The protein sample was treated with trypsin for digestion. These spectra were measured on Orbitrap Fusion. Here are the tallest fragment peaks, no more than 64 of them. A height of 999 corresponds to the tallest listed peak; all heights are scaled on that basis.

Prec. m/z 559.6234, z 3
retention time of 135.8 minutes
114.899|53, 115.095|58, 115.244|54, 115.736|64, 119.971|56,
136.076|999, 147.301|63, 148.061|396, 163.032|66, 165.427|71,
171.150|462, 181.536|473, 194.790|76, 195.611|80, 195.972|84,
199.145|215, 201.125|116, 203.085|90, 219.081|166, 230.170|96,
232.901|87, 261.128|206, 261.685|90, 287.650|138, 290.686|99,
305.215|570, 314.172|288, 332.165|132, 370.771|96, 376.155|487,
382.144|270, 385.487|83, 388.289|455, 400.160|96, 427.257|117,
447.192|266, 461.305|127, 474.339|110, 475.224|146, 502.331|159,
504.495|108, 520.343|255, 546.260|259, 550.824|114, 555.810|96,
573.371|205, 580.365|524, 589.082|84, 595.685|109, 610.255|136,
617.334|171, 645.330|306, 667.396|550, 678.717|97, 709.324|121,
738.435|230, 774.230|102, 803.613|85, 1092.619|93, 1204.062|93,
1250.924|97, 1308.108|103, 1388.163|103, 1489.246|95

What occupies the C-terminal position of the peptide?
E (glutamate).

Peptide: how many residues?
It has 12 residues.

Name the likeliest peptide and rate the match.
VVDLM[+15.9949]AYMASK[+304.2071]E, probability 95%

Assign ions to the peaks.
148.06 (y1); 580.37 (y2); 290.69 (y2^2+); 667.40 (y3); 738.44 (y4); 199.15 (b2); 314.17 (b3); 427.26 (b4); 645.33 (b6); 171.15 (a2); 617.33 (a6); 332.17 (internal LM[+15.9949]A); 376.16 (internal DLM[+15.9949]); 382.14 (internal M[+15.9949]AY); 447.19 (internal DLM[+15.9949]A); 475.22 (internal VDLM[+15.9949]); 136.08 (imm(Y)); 305.22 (whole tag)